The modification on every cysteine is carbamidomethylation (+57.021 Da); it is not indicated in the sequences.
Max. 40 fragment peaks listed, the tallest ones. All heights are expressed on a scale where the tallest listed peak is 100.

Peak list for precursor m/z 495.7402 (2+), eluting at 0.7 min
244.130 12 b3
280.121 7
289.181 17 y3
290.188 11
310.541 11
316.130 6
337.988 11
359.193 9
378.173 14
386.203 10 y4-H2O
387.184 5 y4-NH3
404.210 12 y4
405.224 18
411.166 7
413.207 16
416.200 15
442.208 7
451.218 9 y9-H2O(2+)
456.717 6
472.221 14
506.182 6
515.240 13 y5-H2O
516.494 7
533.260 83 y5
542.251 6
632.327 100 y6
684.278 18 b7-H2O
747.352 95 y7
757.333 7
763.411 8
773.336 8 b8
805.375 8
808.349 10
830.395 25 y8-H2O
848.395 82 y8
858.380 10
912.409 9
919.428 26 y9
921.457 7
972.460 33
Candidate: AATDVEN[Deamidated]AAK
Estimated probability: 0.98
Elemental formula: C40H67N11O18
Theoretical neutral mass: 989.4666 Da
Error: -0.7 ppm
Share of listed intensity explained: 66%
Backbone bonds with an ion: 8 of 9
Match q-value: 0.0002
Order not shown by the fragments: A9-K10

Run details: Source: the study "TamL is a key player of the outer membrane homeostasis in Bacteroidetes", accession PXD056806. Sample from Flavobacterium johnsoniae. Conditions of this sample: medium: CYE medium. Proteolysis: trypsin. Instrument used: timsTOF Pro.